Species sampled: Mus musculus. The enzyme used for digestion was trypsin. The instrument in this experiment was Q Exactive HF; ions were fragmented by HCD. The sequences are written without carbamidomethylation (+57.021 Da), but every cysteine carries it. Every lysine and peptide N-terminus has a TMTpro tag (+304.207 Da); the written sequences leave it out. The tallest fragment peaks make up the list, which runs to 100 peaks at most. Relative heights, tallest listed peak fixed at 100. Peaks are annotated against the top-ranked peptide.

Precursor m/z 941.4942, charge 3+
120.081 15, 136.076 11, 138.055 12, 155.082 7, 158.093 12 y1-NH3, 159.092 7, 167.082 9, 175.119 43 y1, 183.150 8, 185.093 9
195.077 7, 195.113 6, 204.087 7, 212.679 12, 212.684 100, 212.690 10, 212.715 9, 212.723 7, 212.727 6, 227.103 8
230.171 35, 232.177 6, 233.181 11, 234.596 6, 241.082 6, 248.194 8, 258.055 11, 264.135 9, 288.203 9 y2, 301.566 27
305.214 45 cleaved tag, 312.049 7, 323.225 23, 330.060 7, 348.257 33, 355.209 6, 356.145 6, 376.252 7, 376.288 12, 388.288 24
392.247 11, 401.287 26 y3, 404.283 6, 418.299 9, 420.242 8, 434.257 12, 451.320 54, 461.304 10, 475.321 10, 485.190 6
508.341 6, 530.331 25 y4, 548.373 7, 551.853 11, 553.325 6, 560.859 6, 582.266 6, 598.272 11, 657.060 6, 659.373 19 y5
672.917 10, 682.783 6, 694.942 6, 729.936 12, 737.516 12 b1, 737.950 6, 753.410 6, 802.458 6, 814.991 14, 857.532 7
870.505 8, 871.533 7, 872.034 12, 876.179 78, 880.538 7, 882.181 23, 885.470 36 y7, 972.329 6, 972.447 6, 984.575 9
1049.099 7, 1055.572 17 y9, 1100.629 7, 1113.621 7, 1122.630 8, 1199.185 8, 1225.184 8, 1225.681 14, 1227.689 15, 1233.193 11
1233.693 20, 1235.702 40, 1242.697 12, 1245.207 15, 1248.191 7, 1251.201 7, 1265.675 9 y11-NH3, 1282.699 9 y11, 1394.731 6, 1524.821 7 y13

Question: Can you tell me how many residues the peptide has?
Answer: Number of residues: 18.

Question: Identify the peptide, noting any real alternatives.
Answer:
  KAS(ph)S(ph)RLENLGIPEEELLR - near certain

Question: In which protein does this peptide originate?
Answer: Protein Dr1 (Dr1, Q91WV0), residues 103 to 120.